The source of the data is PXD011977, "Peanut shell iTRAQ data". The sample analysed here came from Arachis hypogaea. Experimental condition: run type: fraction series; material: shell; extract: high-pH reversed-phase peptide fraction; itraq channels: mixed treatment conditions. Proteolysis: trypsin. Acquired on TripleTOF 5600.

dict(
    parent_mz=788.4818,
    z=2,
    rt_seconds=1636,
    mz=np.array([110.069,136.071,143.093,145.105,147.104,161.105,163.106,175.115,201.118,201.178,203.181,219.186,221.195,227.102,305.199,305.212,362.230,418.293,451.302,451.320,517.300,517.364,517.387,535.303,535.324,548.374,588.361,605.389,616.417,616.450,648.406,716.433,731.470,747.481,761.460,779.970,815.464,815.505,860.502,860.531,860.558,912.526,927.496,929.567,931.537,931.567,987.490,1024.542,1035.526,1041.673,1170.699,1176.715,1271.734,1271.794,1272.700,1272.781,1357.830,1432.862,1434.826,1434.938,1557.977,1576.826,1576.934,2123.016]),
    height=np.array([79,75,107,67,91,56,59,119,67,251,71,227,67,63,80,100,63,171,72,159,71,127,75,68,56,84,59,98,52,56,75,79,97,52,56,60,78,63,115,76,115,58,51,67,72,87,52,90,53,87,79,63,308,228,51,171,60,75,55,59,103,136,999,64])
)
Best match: [+304.2054]-TELLVQAQLTR
Est. probability: 90%
Alternative assignments: none
Mods: an iTRAQ 8-plex tag on the N-terminus
Calculated monoisotopic mass: 1574.9299 Da
Precursor mass error: +12.2 ppm
Bonds covered: 6 of 10
Fragment matches: 175.12 = y1; 517.30 = y4; 815.46 = y7; 1170.70 = y10; 535.30 = b2; 761.46 = b4; 860.53 = b5; 779.97 = precursor-NH3++; 305.21 = whole tag